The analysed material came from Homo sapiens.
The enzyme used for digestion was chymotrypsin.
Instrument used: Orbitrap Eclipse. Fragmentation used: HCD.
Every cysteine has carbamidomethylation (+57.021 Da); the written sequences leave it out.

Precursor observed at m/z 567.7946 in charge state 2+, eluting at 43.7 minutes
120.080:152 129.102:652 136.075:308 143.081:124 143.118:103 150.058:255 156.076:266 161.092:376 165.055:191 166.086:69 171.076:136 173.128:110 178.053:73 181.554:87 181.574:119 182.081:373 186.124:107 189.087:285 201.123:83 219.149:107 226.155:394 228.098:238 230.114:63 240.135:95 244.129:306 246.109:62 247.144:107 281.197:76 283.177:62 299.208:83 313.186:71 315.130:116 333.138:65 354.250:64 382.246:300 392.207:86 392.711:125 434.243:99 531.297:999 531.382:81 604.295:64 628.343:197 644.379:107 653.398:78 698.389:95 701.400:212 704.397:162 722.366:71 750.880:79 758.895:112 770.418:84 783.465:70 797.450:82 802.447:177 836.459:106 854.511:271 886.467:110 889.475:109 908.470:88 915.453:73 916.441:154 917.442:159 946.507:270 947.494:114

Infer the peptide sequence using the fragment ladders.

Precursor record: m/z 567.7946 | charge 2+ | neutral mass 1133.575 Da.

We read the y series from the C-terminus, starting from water plus a proton (19.018):
y1 150.058: +131.040 = M
y 434.243: +284.185 = perhaps K + R (order unknown)
y 531.297: +97.054 = P
y 644.379: +113.082 = L/I
y 701.400: +57.021 = G
y 802.447: +101.047 = T
y 889.475: +87.028 = S
y 946.507: +57.032 = G
Taking the last y ion from MH+ leaves 188.07 = perhaps G + M, or S + T (order unknown)

The b series goes from the N-terminus, and its starting value is a proton (1.007):
b2 189.087: +188.080 = perhaps G + M, or S + T (order unknown)
b3 246.109: +57.022 = G
b4 333.138: +87.029 = S
b 604.295: +271.157 = a gap, not read here
b 886.467: +282.172 = a gap, not read here
Spacing between the final b ion and MH+ minus water: 230.10 = perhaps E + T, or M + V (order unknown)

Between the cleavages of b 886.467 and y 434.243, by the precursor mass: 185.12 = perhaps G + K (order unknown)
Between the cleavages of b 886.467 and y 150.058, by the precursor mass: 99.06 = V

Partial sequence: {188.080}GSTGLP{185.12}VM. L stands for leucine or isoleucine, which have the same mass.

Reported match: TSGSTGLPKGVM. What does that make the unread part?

The gap of 188.080 is TS, calculated 188.080.
The gap of 185.12 is KG, calculated 185.116.
Total: 1133.575 Da calculated, 1133.575 Da from the precursor.

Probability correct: 99%
Peak identities: y1+ at 150.058; y4+ at 434.243; y5+ at 531.297; y6+ at 644.379; y7+ at 701.400; y8+ at 802.447; y9+ at 889.475; y10+ at 946.507; b2+ at 189.087; b3+ at 246.109; b4+ at 333.138; b7+ at 604.295; b10+ at 886.467; b2-H2O+ at 171.076; b3-H2O+ at 228.098; b4-H2O+ at 315.130; a2+ at 161.092; int. PKG at 283.177; int. PKGV at 382.246